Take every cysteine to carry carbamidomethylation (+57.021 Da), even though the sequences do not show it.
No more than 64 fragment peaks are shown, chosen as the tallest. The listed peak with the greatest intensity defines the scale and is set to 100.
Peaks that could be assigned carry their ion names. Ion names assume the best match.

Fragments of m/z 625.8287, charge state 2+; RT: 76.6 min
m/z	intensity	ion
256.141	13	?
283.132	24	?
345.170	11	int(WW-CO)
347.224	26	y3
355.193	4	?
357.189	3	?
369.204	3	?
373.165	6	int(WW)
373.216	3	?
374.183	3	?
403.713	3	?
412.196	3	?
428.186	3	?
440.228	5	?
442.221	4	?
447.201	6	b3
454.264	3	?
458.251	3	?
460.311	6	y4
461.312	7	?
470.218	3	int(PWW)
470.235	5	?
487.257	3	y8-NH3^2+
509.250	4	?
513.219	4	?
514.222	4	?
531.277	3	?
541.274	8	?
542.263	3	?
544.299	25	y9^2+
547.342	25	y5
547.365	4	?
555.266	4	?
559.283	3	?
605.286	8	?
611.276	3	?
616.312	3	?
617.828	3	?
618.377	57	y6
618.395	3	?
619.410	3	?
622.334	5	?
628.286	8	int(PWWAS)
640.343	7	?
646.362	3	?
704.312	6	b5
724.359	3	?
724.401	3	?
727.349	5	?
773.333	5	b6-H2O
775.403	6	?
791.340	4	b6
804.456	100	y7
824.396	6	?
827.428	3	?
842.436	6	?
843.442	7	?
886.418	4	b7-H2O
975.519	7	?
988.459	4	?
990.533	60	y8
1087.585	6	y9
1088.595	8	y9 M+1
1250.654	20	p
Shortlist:
  YPWWASITVK	99%
PTMs: none; Formula: C63H87N13O14; Theoretical neutral mass: 1249.6495 Da; Precursor error: -5.4 ppm; Bonds covered: 7 of 9; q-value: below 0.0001; Protein match: C3/C5 convertase (LOC116064868, A0A8C9YEC5); Measured neutral mass: 1249.643 Da; Order not fixed by the main ion series: T8-K10

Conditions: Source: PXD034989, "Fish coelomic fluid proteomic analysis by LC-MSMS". The proteins underwent trypsin digestion. The mass spectrometer used for acquisition was timsTOF Pro.